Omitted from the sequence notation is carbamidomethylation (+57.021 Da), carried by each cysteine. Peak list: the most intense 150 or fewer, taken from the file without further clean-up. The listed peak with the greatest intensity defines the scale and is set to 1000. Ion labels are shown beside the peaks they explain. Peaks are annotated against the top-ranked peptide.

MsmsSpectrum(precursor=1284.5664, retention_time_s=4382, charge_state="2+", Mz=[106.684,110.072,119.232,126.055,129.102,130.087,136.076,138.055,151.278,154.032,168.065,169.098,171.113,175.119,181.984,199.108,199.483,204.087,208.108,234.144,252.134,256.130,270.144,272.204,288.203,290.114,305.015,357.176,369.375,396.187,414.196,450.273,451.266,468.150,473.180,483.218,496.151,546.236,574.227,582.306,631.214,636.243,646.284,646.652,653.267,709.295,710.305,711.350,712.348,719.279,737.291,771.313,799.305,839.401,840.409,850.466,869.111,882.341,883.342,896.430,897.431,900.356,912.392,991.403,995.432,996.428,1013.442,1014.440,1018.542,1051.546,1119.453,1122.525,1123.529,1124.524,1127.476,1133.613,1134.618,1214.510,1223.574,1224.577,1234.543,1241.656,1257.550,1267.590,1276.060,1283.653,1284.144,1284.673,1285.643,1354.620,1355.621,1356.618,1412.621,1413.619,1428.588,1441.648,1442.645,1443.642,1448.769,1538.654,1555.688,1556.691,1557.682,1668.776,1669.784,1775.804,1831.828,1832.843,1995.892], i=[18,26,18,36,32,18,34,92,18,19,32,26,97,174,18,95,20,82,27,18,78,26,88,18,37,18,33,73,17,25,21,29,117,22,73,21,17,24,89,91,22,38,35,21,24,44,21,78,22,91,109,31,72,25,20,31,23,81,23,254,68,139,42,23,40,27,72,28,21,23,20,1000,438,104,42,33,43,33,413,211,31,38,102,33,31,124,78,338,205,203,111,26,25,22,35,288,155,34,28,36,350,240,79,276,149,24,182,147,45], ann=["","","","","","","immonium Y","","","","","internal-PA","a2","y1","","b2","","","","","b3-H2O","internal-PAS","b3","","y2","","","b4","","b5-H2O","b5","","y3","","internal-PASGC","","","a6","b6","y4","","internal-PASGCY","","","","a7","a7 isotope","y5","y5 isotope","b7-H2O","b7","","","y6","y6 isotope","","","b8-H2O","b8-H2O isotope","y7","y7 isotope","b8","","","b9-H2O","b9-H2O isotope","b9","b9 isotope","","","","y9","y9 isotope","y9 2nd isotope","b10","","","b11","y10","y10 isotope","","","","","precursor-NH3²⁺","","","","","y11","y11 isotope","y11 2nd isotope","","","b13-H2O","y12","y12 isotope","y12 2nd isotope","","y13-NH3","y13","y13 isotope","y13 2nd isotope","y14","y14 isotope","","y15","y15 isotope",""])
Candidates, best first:
* TPASGCYYLNSMTPEGQEMYLR | firm, 99%
Formula: C110H166N28O37S3; Matched intensity: 76%; Protein match: StAR-related lipid transfer protein 13 (STARD13, Q9Y3M8); Stretches of unproven order: T1-P2, P14-E15

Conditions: The biological source of the sample is Homo sapiens. The sample: material: kidney tissue; method: LC-MS/MS, Q Exactive HF. The digest was prepared with trypsin. The method of fragmentation was HCD.